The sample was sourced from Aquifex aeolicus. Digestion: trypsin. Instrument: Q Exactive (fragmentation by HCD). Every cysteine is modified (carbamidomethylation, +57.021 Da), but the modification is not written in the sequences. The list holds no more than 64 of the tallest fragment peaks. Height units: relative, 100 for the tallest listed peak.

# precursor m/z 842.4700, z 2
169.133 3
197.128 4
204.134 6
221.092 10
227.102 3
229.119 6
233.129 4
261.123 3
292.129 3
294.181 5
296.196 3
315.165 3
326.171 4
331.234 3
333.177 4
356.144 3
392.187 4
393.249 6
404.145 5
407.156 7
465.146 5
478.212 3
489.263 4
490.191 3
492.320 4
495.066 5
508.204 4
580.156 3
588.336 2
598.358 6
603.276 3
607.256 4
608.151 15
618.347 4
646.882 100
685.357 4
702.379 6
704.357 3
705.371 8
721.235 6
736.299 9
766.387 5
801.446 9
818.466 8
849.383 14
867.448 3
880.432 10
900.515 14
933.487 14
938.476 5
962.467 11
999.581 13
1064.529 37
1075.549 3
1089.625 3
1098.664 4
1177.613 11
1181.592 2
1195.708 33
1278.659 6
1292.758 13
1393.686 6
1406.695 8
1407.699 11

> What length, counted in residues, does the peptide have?
Peptide length = 16 residues.

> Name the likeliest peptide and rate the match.
#1 IDYPPVVVVNVGVEGK [99%]

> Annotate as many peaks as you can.
204.134 = y2, 333.177 = y3, 489.263 = y5, 588.336 = y6, 702.379 = y7, 801.446 = y8, 900.515 = y9, 999.581 = y10, 1195.708 = y12, 598.358 = y12(2+), 1292.758 = y13, 646.882 = y13(2+), 229.119 = b2, 685.357 = b6, 315.165 = y3-H2O, 169.133 = int. PV-CO, 197.128 = int. PV, 233.129 = int. YP-CO, 261.123 = int. YP, 294.181 = int. PPV, 296.196 = int. PVV, 393.249 = int. PPVV, 492.320 = int. PPVVV
Further peaks fit a co-eluting peptide: YGADTIMDLSTGEAIK, 2+, precursor 842.91. Ions: 221.092 = b2, 292.129 = b3, 331.234 = y3, 407.156 = b4, 508.204 = b5, 618.347 = y6, 818.466 = y8, 933.487 = y9, 1064.529 = y10, 1177.613 = y11, 1278.659 = y12, 1393.686 = y13